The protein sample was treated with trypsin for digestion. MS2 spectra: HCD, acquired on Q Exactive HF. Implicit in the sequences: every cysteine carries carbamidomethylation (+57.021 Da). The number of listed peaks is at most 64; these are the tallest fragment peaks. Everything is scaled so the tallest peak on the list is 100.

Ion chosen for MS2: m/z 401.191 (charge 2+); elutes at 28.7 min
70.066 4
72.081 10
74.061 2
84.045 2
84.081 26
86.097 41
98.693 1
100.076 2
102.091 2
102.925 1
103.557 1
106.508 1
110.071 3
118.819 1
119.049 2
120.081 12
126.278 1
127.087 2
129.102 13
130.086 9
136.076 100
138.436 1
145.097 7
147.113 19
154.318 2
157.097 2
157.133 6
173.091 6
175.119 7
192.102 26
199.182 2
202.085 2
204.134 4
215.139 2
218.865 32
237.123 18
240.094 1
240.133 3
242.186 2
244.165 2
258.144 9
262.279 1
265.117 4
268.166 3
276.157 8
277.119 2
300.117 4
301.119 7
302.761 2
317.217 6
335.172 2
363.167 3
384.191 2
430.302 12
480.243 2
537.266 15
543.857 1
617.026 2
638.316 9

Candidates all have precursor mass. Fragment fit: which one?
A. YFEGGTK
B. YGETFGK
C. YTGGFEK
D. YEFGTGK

Option C, YTGGFEK.

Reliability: almost certain
Fragment assignments: 74.06: imm. T | 84.05: imm. E-18 | 84.08: imm. K-17 | 120.08: imm. F | 129.10: y1-18 | 130.09: y1-17 | 136.08: imm. Y | 147.11: y1 | 237.12: a2 | 258.14: y2-18 | 265.12: b2 | 276.16: y2 | 277.12: int FE | 363.17: int TGGF | 480.24: y4 | 537.27: y5 | 638.32: y6